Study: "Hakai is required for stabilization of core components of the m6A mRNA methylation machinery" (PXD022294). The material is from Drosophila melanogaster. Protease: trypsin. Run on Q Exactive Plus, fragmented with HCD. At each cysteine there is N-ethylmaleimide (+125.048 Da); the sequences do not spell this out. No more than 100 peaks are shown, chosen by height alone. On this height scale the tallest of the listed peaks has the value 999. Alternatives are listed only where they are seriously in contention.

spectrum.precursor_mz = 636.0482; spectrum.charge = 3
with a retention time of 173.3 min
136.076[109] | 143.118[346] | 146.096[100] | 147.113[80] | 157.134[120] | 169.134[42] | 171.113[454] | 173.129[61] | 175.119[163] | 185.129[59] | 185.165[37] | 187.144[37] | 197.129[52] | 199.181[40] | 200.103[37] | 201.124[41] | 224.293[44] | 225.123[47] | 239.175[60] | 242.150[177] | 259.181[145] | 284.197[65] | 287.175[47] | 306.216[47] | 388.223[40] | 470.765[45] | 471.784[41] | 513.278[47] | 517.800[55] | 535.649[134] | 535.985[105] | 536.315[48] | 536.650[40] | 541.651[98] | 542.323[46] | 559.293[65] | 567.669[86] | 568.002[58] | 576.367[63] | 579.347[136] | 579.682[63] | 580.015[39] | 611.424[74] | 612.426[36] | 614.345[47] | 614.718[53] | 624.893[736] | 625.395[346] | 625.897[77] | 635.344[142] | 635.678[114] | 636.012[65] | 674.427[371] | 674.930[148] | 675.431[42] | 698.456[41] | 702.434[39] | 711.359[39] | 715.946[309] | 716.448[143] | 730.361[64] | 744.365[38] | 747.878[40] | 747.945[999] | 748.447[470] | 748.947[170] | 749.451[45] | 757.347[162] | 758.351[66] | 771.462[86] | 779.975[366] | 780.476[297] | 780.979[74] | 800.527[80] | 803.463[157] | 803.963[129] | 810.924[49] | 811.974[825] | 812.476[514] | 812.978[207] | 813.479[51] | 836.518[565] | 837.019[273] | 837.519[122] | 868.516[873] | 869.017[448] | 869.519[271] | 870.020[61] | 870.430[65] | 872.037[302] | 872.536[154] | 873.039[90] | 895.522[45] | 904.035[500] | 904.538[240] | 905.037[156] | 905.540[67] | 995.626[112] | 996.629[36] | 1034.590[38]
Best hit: VALQM(ox)VPRPSLSPLLIR (confidence 0.99)
Mods: oxidation on M5; Theoretical neutral mass: 1905.1234 Da; Precursor mass error: -0.3 ppm; Bonds covered: 11 of 16; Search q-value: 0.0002; Residues whose order the peaks leave open: P9-L11, P13-I16
Fragment annotation:
| m/z | ion |
|---|---|
| 143.118 | a2+ |
| 157.134 | internal AL-CO |
| 169.134 | internal VP-CO |
| 171.113 | b2+ |
| 173.129 | internal SL-CO |
| 175.119 | y1+ |
| 185.129 | internal AL |
| 197.129 | internal VP |
| 201.124 | internal SL |
| 242.150 | internal LQ |
| 284.197 | b3+ |
| 306.216 | y5++ |
| 541.651 | y14+++ |
| 559.293 | b5+ |
| 576.367 | y10++ |
| 579.347 | y15+++ |
| 579.682 | y15+++ isotope |
| 580.015 | y15+++ 2nd isotope |
| 611.424 | y5+ |
| 612.426 | y5+ isotope |
| 614.718 | precursor-CH4SO+++ |
| 624.893 | y11++ |
| 625.395 | y11++ isotope |
| 625.897 | y11++ 2nd isotope |
| 674.427 | y12++ |
| 674.930 | y12++ isotope |
| 675.431 | y12++ 2nd isotope |
| 698.456 | y6+ |
| 715.946 | y13-CH4SO++ |
| 716.448 | y13-CH4SO++ isotope |
| 747.945 | y13++ |
| 748.447 | y13++ isotope |
| 748.947 | y13++ 2nd isotope |
| 749.451 | y13++ 3rd isotope |
| 779.975 | y14-CH4SO++ |
| 780.476 | y14-CH4SO++ isotope |
| 780.979 | y14-CH4SO++ 2nd isotope |
| 803.463 | y14-NH3++ |
| 803.963 | y14-NH3++ isotope |
| 811.974 | y14++ |
| 812.476 | y14++ isotope |
| 812.978 | y14++ 2nd isotope |
| 813.479 | y14++ 3rd isotope |
| 836.518 | y15-CH4SO++ |
| 837.019 | y15-CH4SO++ isotope |
| 837.519 | y15-CH4SO++ 2nd isotope |
| 868.516 | y15++ |
| 869.017 | y15++ isotope |
| 869.519 | y15++ 2nd isotope |
| 870.020 | y15++ 3rd isotope |
| 872.037 | y16-CH4SO++ |
| 872.536 | y16-CH4SO++ isotope |
| 873.039 | y16-CH4SO++ 2nd isotope |
| 895.522 | y16-NH3++ |
| 904.035 | y16++ |
| 904.538 | y16++ isotope |
| 905.037 | y16++ 2nd isotope |
| 905.540 | y16++ 3rd isotope |
| 995.626 | y9+ |
| 996.629 | y9+ isotope |